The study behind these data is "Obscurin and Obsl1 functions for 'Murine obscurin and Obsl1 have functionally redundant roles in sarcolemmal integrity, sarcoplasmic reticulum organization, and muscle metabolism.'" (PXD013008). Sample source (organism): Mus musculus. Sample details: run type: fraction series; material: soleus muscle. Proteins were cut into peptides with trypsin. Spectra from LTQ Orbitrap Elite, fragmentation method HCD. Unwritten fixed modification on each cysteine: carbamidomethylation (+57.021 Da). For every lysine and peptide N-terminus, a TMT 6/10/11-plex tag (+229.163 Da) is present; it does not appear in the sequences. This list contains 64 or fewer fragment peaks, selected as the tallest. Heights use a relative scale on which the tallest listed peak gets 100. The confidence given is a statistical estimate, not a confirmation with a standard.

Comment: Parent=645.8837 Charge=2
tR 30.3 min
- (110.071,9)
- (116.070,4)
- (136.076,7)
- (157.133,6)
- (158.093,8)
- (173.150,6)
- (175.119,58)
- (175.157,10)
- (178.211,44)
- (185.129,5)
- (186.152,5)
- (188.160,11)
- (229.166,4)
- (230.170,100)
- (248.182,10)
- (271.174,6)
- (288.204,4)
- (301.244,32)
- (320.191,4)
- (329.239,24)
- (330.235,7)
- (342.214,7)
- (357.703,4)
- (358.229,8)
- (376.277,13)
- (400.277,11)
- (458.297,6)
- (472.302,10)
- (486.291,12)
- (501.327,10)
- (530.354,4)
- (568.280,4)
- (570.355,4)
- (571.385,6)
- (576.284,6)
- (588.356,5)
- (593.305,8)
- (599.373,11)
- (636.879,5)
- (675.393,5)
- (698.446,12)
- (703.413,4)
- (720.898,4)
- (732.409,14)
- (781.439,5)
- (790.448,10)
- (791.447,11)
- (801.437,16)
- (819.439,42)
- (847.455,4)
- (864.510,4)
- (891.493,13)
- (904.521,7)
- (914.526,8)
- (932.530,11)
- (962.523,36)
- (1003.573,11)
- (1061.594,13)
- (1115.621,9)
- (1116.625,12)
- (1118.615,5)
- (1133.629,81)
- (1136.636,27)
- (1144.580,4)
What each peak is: 157.133: internal IA-CO, 158.093: y_1-NH3, 175.119: y_1, 185.129: internal IA, 230.170: cleaved tag, 271.174: y_2-NH3, 288.204: y_2, 301.244: a_1, 329.239: b_1, 342.214: y_3-NH3, 400.277: b_2, 501.327: b_3, 570.355: b_4-H2O, 588.356: b_4, 636.879: parent-H2O++, 675.393: b_5, 703.413: y_7, 732.409: b_6, 790.448: y_8, 791.447: a_7, 801.437: b_7-H2O, 819.439: b_7, 891.493: y_9, 914.526: b_8-H2O, 932.530: b_8, 962.523: y_10, 1003.573: b_9
Matches:
- VATSSGSIAIR (prob. 0.99)
Monoisotopic mass: 1289.7506 Da
Explained intensity: 54%
Neutral mass: 1289.753 Da
Order not fixed by the main ion series: none